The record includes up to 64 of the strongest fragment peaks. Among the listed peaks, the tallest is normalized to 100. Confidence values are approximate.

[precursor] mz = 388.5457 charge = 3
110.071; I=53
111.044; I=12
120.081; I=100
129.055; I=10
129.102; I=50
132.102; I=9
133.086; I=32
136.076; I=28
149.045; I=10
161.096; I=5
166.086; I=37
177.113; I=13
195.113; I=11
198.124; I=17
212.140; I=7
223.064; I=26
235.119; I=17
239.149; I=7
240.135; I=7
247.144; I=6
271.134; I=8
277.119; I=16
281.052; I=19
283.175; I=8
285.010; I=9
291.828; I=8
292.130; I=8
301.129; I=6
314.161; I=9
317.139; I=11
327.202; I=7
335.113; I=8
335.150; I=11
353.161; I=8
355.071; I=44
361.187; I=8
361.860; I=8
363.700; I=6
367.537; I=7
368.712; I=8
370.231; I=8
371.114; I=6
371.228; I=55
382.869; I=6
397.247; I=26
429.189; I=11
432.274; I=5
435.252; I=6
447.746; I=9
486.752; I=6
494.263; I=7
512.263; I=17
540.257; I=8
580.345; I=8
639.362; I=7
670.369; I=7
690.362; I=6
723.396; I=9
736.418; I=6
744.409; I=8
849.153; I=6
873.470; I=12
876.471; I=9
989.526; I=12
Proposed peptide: KYQHLKAEF (confidence 0.99)
PTMs: none
Molecular formula: C55H82N14O14
Precursor mass error: +1.5 ppm
Intensity explained: 31%
Bond coverage: 4 of 8
Protein's organism: Homo sapiens
Observed mass: 1162.615 Da
Residues whose order the peaks leave open: K1-Q3, H4-L5, K6-A7
Fragment assignments: {"y1": 166.086, "y4": 494.263, "y6": 744.409, "b5": 670.369, "b7++": 435.252, "y2-H2O": 277.119, "y6-H2O++": 363.700, "b4-NH3": 540.257, "parent-NH3+++": 382.869, "YQH internal": 429.189, "H immonium": 110.071, "F immonium": 120.081, "Y immonium": 136.076}

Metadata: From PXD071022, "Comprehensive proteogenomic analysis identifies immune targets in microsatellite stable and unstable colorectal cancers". Sample from Homo sapiens. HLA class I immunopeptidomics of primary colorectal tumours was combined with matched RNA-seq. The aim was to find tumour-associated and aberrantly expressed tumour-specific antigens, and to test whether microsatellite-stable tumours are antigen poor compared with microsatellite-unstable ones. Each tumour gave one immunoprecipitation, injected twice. Experimental condition: material: primary tumor tissue (colon); clinical group: mucinous adenocarcinoma; extract: HLA class I peptides (W6/32 immunoprecipitation). The peptides were not produced by a protease digestion step. Instrument = Orbitrap Ascend.